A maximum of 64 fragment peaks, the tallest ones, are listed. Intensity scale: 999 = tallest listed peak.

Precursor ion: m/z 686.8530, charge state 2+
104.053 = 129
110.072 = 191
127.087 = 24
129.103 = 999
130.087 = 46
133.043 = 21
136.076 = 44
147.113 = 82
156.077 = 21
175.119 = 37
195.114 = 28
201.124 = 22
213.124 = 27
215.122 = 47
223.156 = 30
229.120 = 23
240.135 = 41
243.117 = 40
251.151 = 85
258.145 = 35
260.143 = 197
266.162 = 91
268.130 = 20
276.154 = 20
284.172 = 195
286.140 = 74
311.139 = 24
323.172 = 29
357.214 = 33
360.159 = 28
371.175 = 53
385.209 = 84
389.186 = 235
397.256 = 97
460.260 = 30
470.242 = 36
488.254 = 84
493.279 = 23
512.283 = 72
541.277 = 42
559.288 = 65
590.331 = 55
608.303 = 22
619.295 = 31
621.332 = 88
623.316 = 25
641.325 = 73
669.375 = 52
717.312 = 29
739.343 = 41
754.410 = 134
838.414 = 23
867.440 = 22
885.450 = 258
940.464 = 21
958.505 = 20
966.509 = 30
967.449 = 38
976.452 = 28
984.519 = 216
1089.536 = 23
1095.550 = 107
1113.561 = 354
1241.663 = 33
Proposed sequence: MKEVMLEDLHK
Match probability: 99%
Lower-ranked matches: n/a
Modified residues: none
Molecular formula: C59H101N15O18S2
Mass error: +1.7 ppm
Explained intensity: 82%
Protein: Uncharacterized protein LOC116306116 (LOC116306116, A0A6P8IXB5)
Position in protein: 400-410
Order not fixed by the main ion series: none
Ion assignments:
104.05  immonium M
110.07  immonium H
129.10  y1-H2O
130.09  y1-NH3
147.11  y1
201.12  EV-CO internal
223.16  LH-CO internal
229.12  EV internal
240.14  KE-H2O internal
243.12  b2-NH3
251.15  LH internal
258.15  KE internal
260.14  b2
266.16  y2-H2O
284.17  y2
357.21  KEV internal
360.16  EVM internal
371.18  b3-H2O
389.19  b3
397.26  y3
460.26  a4
470.24  b4-H2O
488.25  b4
512.28  y4
619.30  b5
621.33  y10++
623.32  y5-H2O
641.33  y5
754.41  y6
867.44  y7-H2O
885.45  y7
966.51  y8-H2O
976.45  b8
984.52  y8
1089.54  b9
1095.55  y9-H2O
1113.56  y9
1241.66  y10

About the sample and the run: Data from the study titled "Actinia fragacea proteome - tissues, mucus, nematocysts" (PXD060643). This sample is of Actinia fragacea origin. The sample: extract: SDT buffer protein extract, trypsin digest. Proteins were proteolysed with trypsin. Peptides were fragmented with HCD and the spectra were recorded on Q Exactive HF.